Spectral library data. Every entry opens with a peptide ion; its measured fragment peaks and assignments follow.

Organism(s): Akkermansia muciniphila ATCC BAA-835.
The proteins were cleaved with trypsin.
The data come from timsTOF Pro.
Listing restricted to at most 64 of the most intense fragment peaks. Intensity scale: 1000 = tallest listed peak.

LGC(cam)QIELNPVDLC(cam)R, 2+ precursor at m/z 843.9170
productMz 259.097 rel 13
productMz 331.144 rel 17 annotation b3
productMz 335.148 rel 16 annotation y2
productMz 375.169 rel 32
productMz 426.264 rel 12
productMz 429.166 rel 10
productMz 444.234 rel 14
productMz 457.189 rel 13
productMz 459.200 rel 19 annotation b4
productMz 460.202 rel 22
productMz 466.264 rel 11
productMz 488.248 rel 11
productMz 489.254 rel 19
productMz 519.254 rel 12
productMz 527.267 rel 13
productMz 543.314 rel 24
productMz 544.290 rel 48 annotation a5
productMz 563.257 rel 41 annotation y4
productMz 570.234 rel 12
productMz 572.289 rel 47 annotation b5
productMz 593.283 rel 12
productMz 610.320 rel 11
productMz 634.360 rel 22
productMz 679.308 rel 12
productMz 679.345 rel 10
productMz 694.388 rel 10
productMz 701.326 rel 71 annotation b6
productMz 743.394 rel 10
productMz 749.333 rel 17
productMz 754.410 rel 40
productMz 758.862 rel 37 annotation y12++
productMz 759.380 rel 178 annotation y6
productMz 771.322 rel 15
productMz 788.401 rel 10
productMz 794.344 rel 10
productMz 814.411 rel 66 annotation b7
productMz 815.364 rel 20
productMz 826.402 rel 24
productMz 834.386 rel 15
productMz 835.403 rel 17 annotation parent-NH3++
productMz 846.754 rel 12
productMz 873.422 rel 34 annotation y7
productMz 874.421 rel 66
productMz 875.445 rel 14
productMz 911.422 rel 46 annotation b8-NH3
productMz 928.450 rel 54 annotation b8
productMz 934.407 rel 15
productMz 939.407 rel 10
productMz 986.508 rel 58 annotation y8
productMz 1115.531 rel 12
productMz 1116.566 rel 27
productMz 1197.546 rel 14
productMz 1228.627 rel 16 annotation y10
productMz 1398.671 rel 35
productMz 1400.692 rel 30
productMz 1400.726 rel 33
productMz 1470.749 rel 48
productMz 1533.766 rel 67
productMz 1623.835 rel 15
productMz 1650.805 rel 21
productMz 1670.810 rel 66
productMz 1684.947 rel 19
productMz 1685.903 rel 25
productMz 1686.826 rel 1000 annotation parent
Reliability: 99%

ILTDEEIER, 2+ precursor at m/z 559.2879
productMz 212.101 rel 13
productMz 227.165 rel 22
productMz 227.172 rel 47 annotation b2
productMz 227.180 rel 53
productMz 243.132 rel 13 annotation int EI
productMz 259.090 rel 15 annotation int EE
productMz 269.121 rel 14
productMz 304.159 rel 21 annotation y2
productMz 310.209 rel 12 annotation b3-H2O
productMz 312.158 rel 14
productMz 313.185 rel 21
productMz 330.167 rel 15 annotation int LTD
productMz 383.187 rel 22
productMz 400.216 rel 17 annotation y3-NH3
productMz 402.245 rel 17
productMz 417.244 rel 60 annotation y3
productMz 428.190 rel 14
productMz 437.247 rel 37
productMz 443.249 rel 34 annotation b4
productMz 456.640 rel 13
productMz 458.161 rel 15
productMz 475.166 rel 25 annotation int TDEE
productMz 477.235 rel 14
productMz 487.226 rel 19
productMz 502.218 rel 25
productMz 508.239 rel 18
productMz 518.272 rel 18
productMz 527.298 rel 38
productMz 533.219 rel 19
productMz 541.246 rel 13
productMz 541.779 rel 13
productMz 546.286 rel 122 annotation y4
productMz 550.282 rel 143 annotation parent-H2O++
productMz 565.300 rel 16
productMz 572.285 rel 23 annotation b5
productMz 588.244 rel 46
productMz 633.304 rel 14
productMz 648.321 rel 21
productMz 657.316 rel 70 annotation y5-H2O
productMz 675.328 rel 390 annotation y5
productMz 683.319 rel 23 annotation b6-H2O
productMz 705.330 rel 62
productMz 749.410 rel 13
productMz 752.360 rel 14
productMz 762.412 rel 18
productMz 773.333 rel 21 annotation y6-NH3
productMz 788.365 rel 19
productMz 790.355 rel 329 annotation y6
productMz 792.337 rel 18
productMz 806.377 rel 82
productMz 847.370 rel 40
productMz 873.375 rel 24
productMz 878.454 rel 31
productMz 891.402 rel 1000 annotation y7
productMz 901.391 rel 17
productMz 916.420 rel 42
productMz 934.448 rel 48
productMz 986.472 rel 100 annotation y8-H2O
productMz 988.474 rel 35
productMz 1004.487 rel 260 annotation y8
productMz 1007.504 rel 26
productMz 1099.558 rel 260
productMz 1117.553 rel 120
productMz 1117.575 rel 126 annotation parent
Reliability: 99%

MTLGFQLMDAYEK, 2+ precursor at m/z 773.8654
productMz 214.163 rel 35
productMz 233.170 rel 44
productMz 244.160 rel 38
productMz 247.103 rel 46
productMz 265.121 rel 67
productMz 272.166 rel 43
productMz 328.167 rel 145 annotation b3-H2O
productMz 333.157 rel 42 annotation int GFQ
productMz 346.178 rel 45 annotation b3
productMz 348.185 rel 40
productMz 391.233 rel 76
productMz 394.176 rel 73
productMz 402.224 rel 36
productMz 403.192 rel 121
productMz 403.207 rel 47
productMz 418.234 rel 36
productMz 419.176 rel 40
productMz 424.287 rel 42
productMz 431.266 rel 37
productMz 439.216 rel 63 annotation y3
productMz 448.223 rel 44
productMz 488.243 rel 35
productMz 510.239 rel 50
productMz 510.254 rel 132 annotation y4
productMz 522.276 rel 149 annotation a5
productMz 531.258 rel 129
productMz 532.242 rel 37
productMz 550.273 rel 155 annotation b5
productMz 552.260 rel 36
productMz 559.252 rel 44
productMz 564.252 rel 37 annotation y9-NH3++
productMz 567.287 rel 41
productMz 587.799 rel 50
productMz 625.279 rel 178 annotation y5
productMz 658.886 rel 35
productMz 666.418 rel 42
productMz 674.292 rel 35
productMz 676.374 rel 93
productMz 678.324 rel 94 annotation b6
productMz 686.323 rel 100
productMz 686.348 rel 73
productMz 692.308 rel 34
productMz 706.316 rel 39
productMz 714.327 rel 42
productMz 755.291 rel 115
productMz 755.925 rel 38
productMz 756.321 rel 333 annotation y6
productMz 762.826 rel 51
productMz 763.353 rel 36
productMz 765.354 rel 128 annotation parent-NH3++
productMz 765.866 rel 37
productMz 775.907 rel 44
productMz 787.380 rel 55
productMz 791.389 rel 36
productMz 791.409 rel 83 annotation b7
productMz 848.434 rel 42
productMz 869.398 rel 423 annotation y7
productMz 886.439 rel 38
productMz 997.457 rel 217 annotation y8
productMz 1146.544 rel 35
productMz 1201.539 rel 80 annotation y10
productMz 1314.636 rel 596 annotation y11
productMz 1415.684 rel 184 annotation y12
productMz 1546.725 rel 1000 annotation parent
Reliability: 99%

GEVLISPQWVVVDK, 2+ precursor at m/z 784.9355
productMz 245.130 rel 54
productMz 262.139 rel 55 annotation y2
productMz 286.139 rel 365 annotation b3
productMz 301.159 rel 41
productMz 301.176 rel 67
productMz 371.228 rel 94 annotation a4
productMz 383.267 rel 43
productMz 395.189 rel 40
productMz 399.222 rel 506 annotation b4
productMz 444.225 rel 44
productMz 460.275 rel 58 annotation y4
productMz 484.311 rel 111 annotation a5
productMz 486.264 rel 116
productMz 490.738 rel 38
productMz 499.226 rel 56 annotation int SPQW
productMz 500.275 rel 46
productMz 512.305 rel 328 annotation b5
productMz 526.290 rel 40
productMz 528.303 rel 78
productMz 529.289 rel 64 annotation y9++
productMz 529.777 rel 56
productMz 531.270 rel 43
productMz 539.292 rel 73
productMz 544.287 rel 203
productMz 554.314 rel 54
productMz 557.303 rel 56
productMz 599.335 rel 194 annotation b6
productMz 611.340 rel 55
productMz 614.327 rel 49
productMz 637.328 rel 72
productMz 642.363 rel 45 annotation y11++
productMz 642.869 rel 54 annotation y11++ iso1
productMz 661.314 rel 94
productMz 669.321 rel 273
productMz 678.356 rel 46
productMz 691.908 rel 108 annotation y12++
productMz 697.371 rel 47
productMz 711.334 rel 38
productMz 711.367 rel 46
productMz 729.849 rel 46
productMz 746.372 rel 70
productMz 756.422 rel 44 annotation y13++
productMz 775.928 rel 72 annotation parent-H2O++
productMz 777.389 rel 44
productMz 787.437 rel 50
productMz 798.432 rel 85
productMz 824.465 rel 48 annotation b8
productMz 872.478 rel 39
productMz 928.392 rel 39
productMz 939.486 rel 44
productMz 958.463 rel 41
productMz 970.533 rel 366 annotation y8
productMz 971.524 rel 109
productMz 1015.482 rel 208
productMz 1057.530 rel 64
productMz 1057.568 rel 536 annotation y9
productMz 1170.658 rel 75 annotation y10
productMz 1338.640 rel 380
productMz 1342.722 rel 181
productMz 1458.752 rel 64
productMz 1550.716 rel 42
productMz 1568.860 rel 176 annotation parent
productMz 1569.653 rel 169
productMz 1571.786 rel 1000
Reliability: 99%